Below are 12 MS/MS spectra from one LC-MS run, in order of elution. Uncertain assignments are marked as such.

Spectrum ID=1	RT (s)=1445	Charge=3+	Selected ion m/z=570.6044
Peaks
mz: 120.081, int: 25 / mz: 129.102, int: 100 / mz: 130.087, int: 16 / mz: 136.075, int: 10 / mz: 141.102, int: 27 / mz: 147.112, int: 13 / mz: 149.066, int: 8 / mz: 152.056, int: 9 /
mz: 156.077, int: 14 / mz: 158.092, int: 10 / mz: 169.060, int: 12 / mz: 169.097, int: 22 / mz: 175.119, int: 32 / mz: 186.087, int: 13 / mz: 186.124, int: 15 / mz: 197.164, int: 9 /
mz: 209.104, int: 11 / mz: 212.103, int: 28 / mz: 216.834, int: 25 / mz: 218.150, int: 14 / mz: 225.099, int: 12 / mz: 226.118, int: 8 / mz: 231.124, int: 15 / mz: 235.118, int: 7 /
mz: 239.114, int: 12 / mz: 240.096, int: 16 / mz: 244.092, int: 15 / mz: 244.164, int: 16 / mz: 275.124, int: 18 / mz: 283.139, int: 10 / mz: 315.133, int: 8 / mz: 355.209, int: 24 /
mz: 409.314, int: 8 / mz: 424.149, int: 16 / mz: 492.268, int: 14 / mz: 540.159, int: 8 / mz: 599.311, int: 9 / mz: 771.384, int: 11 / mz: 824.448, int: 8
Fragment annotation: 147.11: y1+, 218.15: y2+, 355.21: y3+, 492.27: y4+, 824.45: y7+, 169.10: b2+, 283.14: b3+, 129.10: y1-H2O+, 130.09: y1-NH3+, 141.10: a2+, 120.08: imm(F)
Rank 1: PANEASGDGSFGKHHAK
Posterior probability: 90%
Monoisotopic mass: 1708.7917 Da
Explained intensity: 42%
Observed mass: 1708.791 Da
Order not shown by the fragments: P1-A2, E4-S10, F11-K13

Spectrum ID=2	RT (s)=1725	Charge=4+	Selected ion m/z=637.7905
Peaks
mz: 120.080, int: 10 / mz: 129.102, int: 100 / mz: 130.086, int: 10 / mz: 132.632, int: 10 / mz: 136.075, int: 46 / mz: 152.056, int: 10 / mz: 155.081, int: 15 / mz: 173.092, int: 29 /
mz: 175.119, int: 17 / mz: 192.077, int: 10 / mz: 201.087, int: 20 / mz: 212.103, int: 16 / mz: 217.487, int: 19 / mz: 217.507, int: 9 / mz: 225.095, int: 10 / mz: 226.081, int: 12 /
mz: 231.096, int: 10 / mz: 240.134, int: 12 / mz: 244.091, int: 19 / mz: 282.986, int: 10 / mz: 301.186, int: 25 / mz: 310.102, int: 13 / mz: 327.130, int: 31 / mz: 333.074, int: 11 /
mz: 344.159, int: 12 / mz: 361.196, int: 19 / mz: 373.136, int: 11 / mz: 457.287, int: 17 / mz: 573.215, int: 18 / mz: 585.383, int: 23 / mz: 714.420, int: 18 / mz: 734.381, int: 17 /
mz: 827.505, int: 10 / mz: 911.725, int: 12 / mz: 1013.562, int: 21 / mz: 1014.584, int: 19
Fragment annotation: 301.19: y3+, 457.29: y4+, 585.38: y5+, 714.42: y6+, 827.51: y7+, 1013.56: y9+, 734.38: y13++, 201.09: b2+, 573.22: b5+, 129.10: y1-H2O+, 130.09: y1-NH3+, 173.09: a2+, 327.13: int. PND, 373.14: int. EEN, 136.08: imm(Y)
Rank 1: AEENEYDTEPNDQGEIEKRPGK
Posterior probability: 90%
Monoisotopic mass: 2547.1361 Da
Explained intensity: 59%
Observed mass: 2547.133 Da
Order not shown by the fragments: A1-E2, E3-E5, Y6-E9, P10-Q13, G14-E15, P20-K22

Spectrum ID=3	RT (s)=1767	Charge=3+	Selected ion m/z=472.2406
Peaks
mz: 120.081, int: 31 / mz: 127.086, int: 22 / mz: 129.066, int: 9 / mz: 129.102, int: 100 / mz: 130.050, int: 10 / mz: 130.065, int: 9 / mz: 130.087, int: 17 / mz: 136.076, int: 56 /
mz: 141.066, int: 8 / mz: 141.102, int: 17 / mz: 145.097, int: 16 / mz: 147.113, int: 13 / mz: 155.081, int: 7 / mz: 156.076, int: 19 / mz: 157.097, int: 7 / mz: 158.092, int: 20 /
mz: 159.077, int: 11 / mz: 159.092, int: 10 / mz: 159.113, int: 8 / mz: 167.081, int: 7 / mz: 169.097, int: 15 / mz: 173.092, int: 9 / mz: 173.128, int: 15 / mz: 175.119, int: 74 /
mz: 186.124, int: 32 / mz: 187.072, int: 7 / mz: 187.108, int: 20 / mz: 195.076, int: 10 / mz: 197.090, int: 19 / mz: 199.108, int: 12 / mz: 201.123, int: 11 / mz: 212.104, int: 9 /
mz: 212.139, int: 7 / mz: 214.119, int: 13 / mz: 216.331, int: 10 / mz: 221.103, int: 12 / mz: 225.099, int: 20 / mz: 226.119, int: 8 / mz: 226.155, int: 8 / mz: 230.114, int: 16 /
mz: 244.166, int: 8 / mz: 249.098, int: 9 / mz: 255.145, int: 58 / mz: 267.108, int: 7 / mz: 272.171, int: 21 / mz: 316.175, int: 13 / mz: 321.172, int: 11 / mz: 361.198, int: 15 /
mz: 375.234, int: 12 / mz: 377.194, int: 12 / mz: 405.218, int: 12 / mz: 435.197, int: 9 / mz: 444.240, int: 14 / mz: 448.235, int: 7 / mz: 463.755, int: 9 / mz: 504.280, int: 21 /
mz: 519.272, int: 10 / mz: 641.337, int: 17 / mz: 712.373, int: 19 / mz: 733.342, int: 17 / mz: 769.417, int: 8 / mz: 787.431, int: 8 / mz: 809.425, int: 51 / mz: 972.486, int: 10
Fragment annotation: 175.12: y1+, 375.23: y3+, 504.28: y4+, 641.34: y5+, 321.17: y5++, 712.37: y6+, 809.43: y7+, 405.22: y7++, 972.49: y8+, 230.11: b2+, 158.09: y1-NH3+, 212.10: b2-H2O+, 435.20: int. PAHE, 136.08: imm(Y)
Rank 1: TQNVYPAHEISR
Posterior probability: 99%
Monoisotopic mass: 1413.7001 Da
Explained intensity: 30%
Observed mass: 1413.700 Da
Order not shown by the fragments: T1-Q2, N3-V4, I10-S11

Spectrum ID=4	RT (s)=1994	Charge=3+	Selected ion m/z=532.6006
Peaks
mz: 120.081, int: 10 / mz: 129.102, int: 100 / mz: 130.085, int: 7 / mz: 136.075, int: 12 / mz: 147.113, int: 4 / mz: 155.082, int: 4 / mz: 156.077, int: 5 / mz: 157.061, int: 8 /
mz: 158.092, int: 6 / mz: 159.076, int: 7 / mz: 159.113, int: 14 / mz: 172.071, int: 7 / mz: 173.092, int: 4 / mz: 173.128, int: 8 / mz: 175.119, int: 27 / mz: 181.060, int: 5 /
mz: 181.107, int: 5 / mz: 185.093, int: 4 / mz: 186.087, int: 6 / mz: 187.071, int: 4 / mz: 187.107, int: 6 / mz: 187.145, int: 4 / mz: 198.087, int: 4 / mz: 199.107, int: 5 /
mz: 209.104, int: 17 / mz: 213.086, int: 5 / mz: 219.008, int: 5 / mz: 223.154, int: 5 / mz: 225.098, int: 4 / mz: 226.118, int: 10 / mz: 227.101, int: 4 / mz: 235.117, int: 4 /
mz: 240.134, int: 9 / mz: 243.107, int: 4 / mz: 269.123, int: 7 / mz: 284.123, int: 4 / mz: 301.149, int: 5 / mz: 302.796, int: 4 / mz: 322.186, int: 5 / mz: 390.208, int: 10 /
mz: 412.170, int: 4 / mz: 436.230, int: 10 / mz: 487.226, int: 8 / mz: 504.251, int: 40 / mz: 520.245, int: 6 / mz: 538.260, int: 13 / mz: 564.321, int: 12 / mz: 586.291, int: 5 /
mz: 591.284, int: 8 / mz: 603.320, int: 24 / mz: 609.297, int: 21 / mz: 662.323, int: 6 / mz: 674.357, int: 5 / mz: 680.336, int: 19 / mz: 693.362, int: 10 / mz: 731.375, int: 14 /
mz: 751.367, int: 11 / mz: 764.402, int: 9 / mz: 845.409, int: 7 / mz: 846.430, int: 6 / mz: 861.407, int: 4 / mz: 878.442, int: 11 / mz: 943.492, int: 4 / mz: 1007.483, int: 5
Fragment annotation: 175.12: y1+, 322.19: y2+, 436.23: y3+, 564.32: y4+, 693.36: y5+, 764.40: y6+, 878.44: y7+, 1007.48: y8+, 504.25: y8++, 158.09: y1-NH3+, 861.41: y7-NH3+, 120.08: imm(F)
Rank 1: SDKASVENAEKNFR with an M+1 precursor
Posterior probability: 99%
Monoisotopic mass: 1593.7747 Da
Explained intensity: 24%
Observed mass: 1594.780 Da (M+1 peak)
Order not shown by the fragments: S1-V6

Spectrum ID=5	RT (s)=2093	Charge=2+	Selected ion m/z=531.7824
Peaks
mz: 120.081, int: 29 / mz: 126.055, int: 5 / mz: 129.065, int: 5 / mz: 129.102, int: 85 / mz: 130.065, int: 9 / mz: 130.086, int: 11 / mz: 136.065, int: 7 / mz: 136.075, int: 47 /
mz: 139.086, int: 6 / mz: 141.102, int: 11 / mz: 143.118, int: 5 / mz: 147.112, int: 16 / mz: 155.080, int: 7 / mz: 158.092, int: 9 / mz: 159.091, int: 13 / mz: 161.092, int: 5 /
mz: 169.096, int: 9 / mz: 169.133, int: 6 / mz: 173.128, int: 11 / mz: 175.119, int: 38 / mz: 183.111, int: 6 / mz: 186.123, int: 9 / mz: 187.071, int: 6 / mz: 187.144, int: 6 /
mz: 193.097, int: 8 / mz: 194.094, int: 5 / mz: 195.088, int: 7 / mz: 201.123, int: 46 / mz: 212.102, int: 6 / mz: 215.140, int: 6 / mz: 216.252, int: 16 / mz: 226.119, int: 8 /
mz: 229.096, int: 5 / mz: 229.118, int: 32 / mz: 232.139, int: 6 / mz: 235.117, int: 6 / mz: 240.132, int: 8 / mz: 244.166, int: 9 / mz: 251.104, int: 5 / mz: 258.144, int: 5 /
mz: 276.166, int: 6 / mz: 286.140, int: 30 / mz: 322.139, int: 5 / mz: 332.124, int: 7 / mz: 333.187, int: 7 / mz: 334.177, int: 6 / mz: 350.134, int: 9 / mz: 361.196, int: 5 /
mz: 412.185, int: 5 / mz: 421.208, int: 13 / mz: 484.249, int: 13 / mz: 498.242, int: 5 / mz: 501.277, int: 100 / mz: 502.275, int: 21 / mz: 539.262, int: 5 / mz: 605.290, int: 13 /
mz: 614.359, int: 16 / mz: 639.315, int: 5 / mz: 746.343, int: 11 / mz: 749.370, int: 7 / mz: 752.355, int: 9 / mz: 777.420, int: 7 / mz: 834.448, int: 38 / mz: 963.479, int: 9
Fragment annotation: 175.12: y1+, 232.14: y2+, 333.19: y3+, 501.28: y5+, 614.36: y6+, 777.42: y7+, 834.45: y8+, 963.48: y9+, 229.12: b2+, 286.14: b3+, 158.09: y1-NH3+, 484.25: y5-NH3+, 201.12: a2+, 258.14: a3+, 141.10: int. PA-CO, 169.10: int. PA, 187.07: int. EG, 332.12: int. EGY-H2O, 334.18: int. GYI, 350.13: int. EGY, 136.08: imm(Y)
Rank 1: VEGYIPATGR
Posterior probability: 99%
Monoisotopic mass: 1061.5506 Da
Explained intensity: 51%
Observed mass: 1061.550 Da
Order not shown by the fragments: P6-A7

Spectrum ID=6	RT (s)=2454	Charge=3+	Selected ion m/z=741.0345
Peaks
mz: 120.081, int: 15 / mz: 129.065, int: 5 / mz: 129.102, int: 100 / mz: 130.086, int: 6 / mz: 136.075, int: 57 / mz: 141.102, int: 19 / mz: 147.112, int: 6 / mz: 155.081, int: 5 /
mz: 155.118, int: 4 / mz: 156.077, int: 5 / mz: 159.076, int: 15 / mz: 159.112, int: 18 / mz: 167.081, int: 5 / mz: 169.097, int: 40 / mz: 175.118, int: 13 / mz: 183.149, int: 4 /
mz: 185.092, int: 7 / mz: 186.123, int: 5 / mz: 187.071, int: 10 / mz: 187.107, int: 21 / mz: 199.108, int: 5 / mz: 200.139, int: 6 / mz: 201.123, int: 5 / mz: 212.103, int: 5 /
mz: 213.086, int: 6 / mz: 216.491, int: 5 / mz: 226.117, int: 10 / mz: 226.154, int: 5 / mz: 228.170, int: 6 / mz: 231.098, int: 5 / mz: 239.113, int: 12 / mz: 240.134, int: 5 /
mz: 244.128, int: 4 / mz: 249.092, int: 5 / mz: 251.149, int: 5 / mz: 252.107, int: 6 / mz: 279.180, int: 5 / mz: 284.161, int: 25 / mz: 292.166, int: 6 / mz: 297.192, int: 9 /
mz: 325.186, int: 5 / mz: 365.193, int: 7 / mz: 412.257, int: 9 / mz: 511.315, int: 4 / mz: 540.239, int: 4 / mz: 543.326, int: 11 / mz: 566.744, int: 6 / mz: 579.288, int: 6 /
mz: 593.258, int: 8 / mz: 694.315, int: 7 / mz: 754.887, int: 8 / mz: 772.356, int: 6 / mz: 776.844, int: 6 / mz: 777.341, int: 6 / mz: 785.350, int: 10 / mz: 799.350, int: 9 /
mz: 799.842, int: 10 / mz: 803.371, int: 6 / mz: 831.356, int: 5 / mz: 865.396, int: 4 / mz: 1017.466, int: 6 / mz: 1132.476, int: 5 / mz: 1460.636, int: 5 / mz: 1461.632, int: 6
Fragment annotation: 187.11: y2+, 284.16: y3+, 412.26: y4+, 511.32: y5+, 187.07: b2+, 593.26: b5+, 694.32: b6+, 831.36: b7+, 1017.47: b9+, 1132.48: b10+, 566.74: b10++, 1460.64: b13+, 799.35: b14++, 169.10: y2-H2O+, 159.08: a2+, 803.37: a7+, 297.19: int. KPA, 365.19: int. NHI, 136.08: imm(Y), 1461.63: b13+ M+1
Rank 1: DAYKDTHSVDVDNHIVKPAP
Posterior probability: 99%
Monoisotopic mass: 2220.0811 Da
Explained intensity: 40%
Observed mass: 2220.082 Da
Order not shown by the fragments: D1-A2, Y3-D5, S8-V9, V11-N13, A19-P20

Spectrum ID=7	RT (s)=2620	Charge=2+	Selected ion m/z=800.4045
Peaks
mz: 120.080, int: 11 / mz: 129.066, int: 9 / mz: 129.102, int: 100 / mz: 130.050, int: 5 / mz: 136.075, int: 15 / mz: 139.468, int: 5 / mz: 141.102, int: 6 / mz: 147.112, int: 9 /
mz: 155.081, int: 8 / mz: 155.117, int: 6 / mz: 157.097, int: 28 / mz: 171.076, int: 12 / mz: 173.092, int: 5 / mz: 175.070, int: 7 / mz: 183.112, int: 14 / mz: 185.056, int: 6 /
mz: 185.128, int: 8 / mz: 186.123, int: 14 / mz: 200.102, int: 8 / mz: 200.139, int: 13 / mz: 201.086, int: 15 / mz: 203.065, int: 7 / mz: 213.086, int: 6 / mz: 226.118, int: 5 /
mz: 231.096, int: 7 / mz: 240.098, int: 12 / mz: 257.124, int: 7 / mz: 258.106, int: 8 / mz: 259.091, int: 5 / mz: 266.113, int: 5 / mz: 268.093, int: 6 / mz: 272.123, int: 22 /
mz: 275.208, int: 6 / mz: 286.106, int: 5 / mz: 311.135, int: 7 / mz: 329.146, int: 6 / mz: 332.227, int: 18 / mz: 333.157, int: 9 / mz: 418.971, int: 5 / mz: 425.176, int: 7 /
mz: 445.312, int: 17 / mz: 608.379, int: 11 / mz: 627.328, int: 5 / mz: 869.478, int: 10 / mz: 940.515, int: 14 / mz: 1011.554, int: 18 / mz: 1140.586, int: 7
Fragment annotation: 147.11: y1+, 275.21: y2+, 332.23: y3+, 445.31: y4+, 608.38: y5+, 869.48: y7+, 940.52: y8+, 1011.55: y9+, 1140.59: y10+, 157.10: b2+, 272.12: b3+, 129.10: a2+, 173.09: int. EA-CO, 175.07: int. DS-CO, 185.06: int. DS-H2O, 186.12: int. GK, 201.09: int. EA, 203.07: int. DS, 213.09: int. TE-H2O, 231.10: int. TE, 257.12: int. AAN, 311.14: int. FY, 333.16: int. ANF, 120.08: imm(F), 136.08: imm(Y)
Rank 1: GVDSTEAANFYLGKK
Posterior probability: 99%
Monoisotopic mass: 1598.7940 Da
Explained intensity: 70%
Observed mass: 1598.794 Da
Order not shown by the fragments: G1-V2, S4-T5, N9-F10

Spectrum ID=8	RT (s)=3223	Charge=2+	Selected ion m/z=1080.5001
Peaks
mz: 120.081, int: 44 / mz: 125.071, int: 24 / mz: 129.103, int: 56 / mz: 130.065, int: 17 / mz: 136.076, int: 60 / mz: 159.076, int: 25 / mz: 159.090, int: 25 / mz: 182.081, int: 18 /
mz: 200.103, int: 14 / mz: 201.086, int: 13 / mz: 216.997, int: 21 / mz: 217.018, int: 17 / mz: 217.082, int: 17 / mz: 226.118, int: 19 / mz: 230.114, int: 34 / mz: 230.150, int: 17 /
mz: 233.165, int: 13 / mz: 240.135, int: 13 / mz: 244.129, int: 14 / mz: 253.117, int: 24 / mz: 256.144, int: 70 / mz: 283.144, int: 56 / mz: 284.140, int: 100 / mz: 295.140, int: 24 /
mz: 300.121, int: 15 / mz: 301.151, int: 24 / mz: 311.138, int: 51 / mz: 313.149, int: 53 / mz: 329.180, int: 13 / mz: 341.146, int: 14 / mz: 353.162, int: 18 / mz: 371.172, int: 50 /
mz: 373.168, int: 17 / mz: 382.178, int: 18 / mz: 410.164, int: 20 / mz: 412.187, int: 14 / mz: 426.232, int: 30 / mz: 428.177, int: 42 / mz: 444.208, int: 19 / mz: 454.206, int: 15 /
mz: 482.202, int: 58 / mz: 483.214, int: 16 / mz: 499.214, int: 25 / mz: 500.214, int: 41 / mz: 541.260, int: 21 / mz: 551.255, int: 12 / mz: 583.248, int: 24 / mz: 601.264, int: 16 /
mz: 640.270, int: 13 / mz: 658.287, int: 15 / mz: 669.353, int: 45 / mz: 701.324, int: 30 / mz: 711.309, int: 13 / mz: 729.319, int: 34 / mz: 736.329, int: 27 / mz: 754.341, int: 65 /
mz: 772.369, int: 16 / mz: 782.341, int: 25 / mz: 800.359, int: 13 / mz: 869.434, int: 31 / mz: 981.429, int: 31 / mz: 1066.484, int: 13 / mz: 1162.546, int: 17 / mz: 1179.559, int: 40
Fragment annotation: 182.08: y1+, 253.12: y2+, 981.43: y9+, 311.14: b2+, 382.18: b3+, 754.34: b6+, 1066.48: b9+, 1179.56: b10+, 736.33: b6-H2O+, 1162.55: b10-NH3+, 283.14: a2+, 200.10: int. GAA, 230.11: int. TGA, 295.14: int. PSQ-H2O, 300.12: int. DPS, 301.15: int. TGAA, 313.15: int. PSQ, 329.18: int. AEK, 353.16: int. PWS-H2O, 371.17: int. PWS, 373.17: int. EKD, 426.23: int. PSQI, 428.18: int. DPSQ, 444.21: int. AEKD, 500.21: int. PWSE, 601.26: int. PWSET, 120.08: imm(F), 136.08: imm(Y), 159.09: imm(W)
Rank 1: FYAEKDPSQIPWSETGAAY
Posterior probability: 90%
Monoisotopic mass: 2158.9848 Da
Explained intensity: 50%
Observed mass: 2158.986 Da
Order not shown by the fragments: F1-Y2, E4-D6, P7-Q9, P11-A17

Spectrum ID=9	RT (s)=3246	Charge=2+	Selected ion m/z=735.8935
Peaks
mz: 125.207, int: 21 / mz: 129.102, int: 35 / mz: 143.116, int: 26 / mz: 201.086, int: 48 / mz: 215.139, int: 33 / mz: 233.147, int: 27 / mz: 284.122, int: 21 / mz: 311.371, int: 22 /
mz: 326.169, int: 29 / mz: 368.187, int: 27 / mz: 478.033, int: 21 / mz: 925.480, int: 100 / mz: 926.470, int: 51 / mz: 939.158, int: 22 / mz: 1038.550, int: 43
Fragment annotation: 233.15: y2+, 925.48: b10+, 1038.55: b11+, 215.14: y2-H2O+, 368.19: b4-NH3+, 201.09: int. AE, 284.12: int. PAD
Rank 1: KAANPADSLGLAELT
Posterior probability: 60%
Observed mass: 1469.772 Da

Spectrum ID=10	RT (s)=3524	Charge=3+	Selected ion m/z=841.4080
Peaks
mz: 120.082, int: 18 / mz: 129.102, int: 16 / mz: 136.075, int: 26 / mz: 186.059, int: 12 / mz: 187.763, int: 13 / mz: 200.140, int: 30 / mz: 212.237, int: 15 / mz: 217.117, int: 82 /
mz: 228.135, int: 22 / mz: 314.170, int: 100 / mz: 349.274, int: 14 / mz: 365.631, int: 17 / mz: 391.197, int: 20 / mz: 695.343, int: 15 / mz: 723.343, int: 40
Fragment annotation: 217.12: y2+, 314.17: y3+, 228.14: b2+, 391.20: b3+, 200.14: a2+, 723.34: int. PNREPE, 136.08: imm(Y)
Rank 1: NLYELLGNDPELDPNREPEPPT
Posterior probability: 60%
Observed mass: 2521.202 Da

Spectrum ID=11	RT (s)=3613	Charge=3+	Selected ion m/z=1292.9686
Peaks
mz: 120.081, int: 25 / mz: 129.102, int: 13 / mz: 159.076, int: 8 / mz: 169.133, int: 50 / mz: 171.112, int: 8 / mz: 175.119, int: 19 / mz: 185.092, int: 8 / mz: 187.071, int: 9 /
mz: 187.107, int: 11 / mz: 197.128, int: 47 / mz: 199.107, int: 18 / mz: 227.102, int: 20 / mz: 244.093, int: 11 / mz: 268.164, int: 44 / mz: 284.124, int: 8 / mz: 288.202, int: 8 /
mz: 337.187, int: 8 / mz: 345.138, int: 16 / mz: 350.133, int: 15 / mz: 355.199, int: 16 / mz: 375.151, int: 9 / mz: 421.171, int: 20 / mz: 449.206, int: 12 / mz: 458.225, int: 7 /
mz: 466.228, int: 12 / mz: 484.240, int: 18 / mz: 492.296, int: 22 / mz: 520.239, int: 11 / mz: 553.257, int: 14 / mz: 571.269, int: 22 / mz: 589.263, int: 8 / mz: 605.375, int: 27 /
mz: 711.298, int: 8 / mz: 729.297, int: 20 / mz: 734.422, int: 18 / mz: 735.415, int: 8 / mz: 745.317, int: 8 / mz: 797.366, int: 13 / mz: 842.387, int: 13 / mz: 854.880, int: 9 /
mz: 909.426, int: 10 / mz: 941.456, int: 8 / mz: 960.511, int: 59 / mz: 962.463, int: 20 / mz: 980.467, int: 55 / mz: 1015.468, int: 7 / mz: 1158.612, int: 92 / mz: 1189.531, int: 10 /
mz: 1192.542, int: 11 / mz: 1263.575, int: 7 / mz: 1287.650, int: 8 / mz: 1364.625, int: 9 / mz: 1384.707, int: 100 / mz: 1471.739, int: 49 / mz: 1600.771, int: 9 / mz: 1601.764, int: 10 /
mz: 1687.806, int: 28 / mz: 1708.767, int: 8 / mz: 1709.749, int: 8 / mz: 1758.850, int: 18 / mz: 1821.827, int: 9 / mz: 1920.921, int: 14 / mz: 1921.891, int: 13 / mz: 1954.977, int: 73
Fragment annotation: 175.12: y1+, 288.20: y2+, 492.30: y4+, 605.38: y5+, 734.42: y6+, 960.51: y8+, 1158.61: y10+, 1287.65: y11+, 1384.71: y12+, 1471.74: y13+, 1600.77: y14+, 1687.81: y15+, 1758.85: y16+, 1954.98: y18+, 187.11: b2+, 449.21: b4+, 520.24: b5+, 909.43: b9+, 980.47: b10+, 1192.54: b12+, 1263.58: b13+, 1364.63: b14+, 1708.77: b18+, 854.88: b18++, 1821.83: b19+, 1920.92: b20+, 589.26: b6-H2O+, 962.46: b10-H2O+, 159.08: int. AS, 169.13: int. VP-CO, 171.11: int. VA, 185.09: int. SP, 187.07: int. DA, 197.13: int. VP, 199.11: int. PT, 227.10: int. PE, 244.09: int. GGE, 268.16: int. PVA, 284.12: int. APD, 345.14: int. TGGE, 350.13: int. SFD, 355.20: int. PVAS, 375.15: int. ASES, 421.17: int. SFDA, 484.24: int. PVASE, 571.27: int. PVASES, 120.08: imm(F), 1601.76: y14+ M+1
Rank 1: VSFDASSSKAPDATTGGEIVPVASESPEPTPEELGFLR with an M+2 precursor
Posterior probability: 99%
Monoisotopic mass: 3873.8796 Da
Explained intensity: 87%
Observed mass: 3875.884 Da (M+2 peak)
Order not shown by the fragments: V1-S2, F3-D4, S6-K9, P11-D12, T15-E18, P21-V22, P29-T30, P31-E32, G35-F36

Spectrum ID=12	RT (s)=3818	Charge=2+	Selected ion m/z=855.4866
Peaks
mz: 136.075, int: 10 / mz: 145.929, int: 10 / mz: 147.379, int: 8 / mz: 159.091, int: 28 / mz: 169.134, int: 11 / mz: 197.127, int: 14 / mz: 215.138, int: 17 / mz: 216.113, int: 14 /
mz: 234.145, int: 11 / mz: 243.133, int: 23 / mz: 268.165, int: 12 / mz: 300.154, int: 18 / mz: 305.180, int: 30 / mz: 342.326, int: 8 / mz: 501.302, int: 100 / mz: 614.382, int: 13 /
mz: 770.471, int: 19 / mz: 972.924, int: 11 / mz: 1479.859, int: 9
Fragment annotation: 234.15: y2+, 305.18: y3+, 501.30: y5+, 614.38: y6+, 770.47: y8+, 243.13: b2+, 300.15: b3+, 215.14: a2+, 169.13: int. PV-CO, 197.13: int. PV, 268.17: int. PVA, 159.09: imm(W)
Rank 1: IEGWNGGLLGVIPVASK
Posterior probability: 90%
Monoisotopic mass: 1708.9512 Da
Explained intensity: 81%
Observed mass: 1708.959 Da
Order not shown by the fragments: I1-E2, W4-L9, G10-V11, P13-V14, S16-K17

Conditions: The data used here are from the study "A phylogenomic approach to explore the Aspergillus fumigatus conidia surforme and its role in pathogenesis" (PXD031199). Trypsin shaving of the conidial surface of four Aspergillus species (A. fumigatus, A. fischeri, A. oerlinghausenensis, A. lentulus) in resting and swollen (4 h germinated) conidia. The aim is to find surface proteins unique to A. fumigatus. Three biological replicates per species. Sample details: material: conidial surface peptides (trypsin shaving); medium: potato dextrose agar. The proteins had been digested by trypsin. Instrument | Q Exactive HF.